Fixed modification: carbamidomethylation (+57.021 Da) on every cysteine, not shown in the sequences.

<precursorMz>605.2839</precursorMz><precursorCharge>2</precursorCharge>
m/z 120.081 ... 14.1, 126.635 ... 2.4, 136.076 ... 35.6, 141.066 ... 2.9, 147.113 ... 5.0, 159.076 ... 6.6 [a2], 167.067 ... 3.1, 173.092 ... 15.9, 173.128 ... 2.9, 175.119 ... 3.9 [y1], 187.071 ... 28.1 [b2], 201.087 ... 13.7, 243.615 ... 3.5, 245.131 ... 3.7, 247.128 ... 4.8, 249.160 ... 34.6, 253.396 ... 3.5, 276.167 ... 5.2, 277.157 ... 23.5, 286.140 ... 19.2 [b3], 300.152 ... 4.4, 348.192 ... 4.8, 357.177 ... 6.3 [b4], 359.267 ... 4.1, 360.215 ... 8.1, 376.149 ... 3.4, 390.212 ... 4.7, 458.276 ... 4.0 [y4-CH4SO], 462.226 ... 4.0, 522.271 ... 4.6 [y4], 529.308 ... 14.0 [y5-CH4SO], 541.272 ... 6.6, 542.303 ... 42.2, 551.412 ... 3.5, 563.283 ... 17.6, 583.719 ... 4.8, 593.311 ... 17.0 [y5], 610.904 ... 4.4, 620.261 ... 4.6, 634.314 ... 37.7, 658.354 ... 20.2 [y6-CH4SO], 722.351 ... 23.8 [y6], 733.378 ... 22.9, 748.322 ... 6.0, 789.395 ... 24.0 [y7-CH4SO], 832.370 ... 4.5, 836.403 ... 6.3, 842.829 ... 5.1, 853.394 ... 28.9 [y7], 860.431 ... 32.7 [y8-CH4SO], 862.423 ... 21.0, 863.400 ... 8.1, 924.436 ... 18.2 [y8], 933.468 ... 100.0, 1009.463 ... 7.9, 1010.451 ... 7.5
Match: GEVAMEASIM[Oxidation]R, 99%
Modified residues: oxidation on M10
Chemical formula: C48H84N14O18S2
Calculated monoisotopic mass: 1208.5529 Da
Protein match: Probable isoaspartyl peptidase/L-asparaginase GA20639 isoform X1 (LOC113491893, A0A7E5V9E1)
Protein positions: 155-165
Protein's organism: Trichoplusia ni

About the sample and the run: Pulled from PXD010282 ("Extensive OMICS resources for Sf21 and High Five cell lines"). Species listed for the study: Spodoptera frugiperda and Trichoplusia ni. The protein sample was treated with trypsin for digestion. Fragment peaks have been charge-reduced to 1+ wherever their charge could be determined.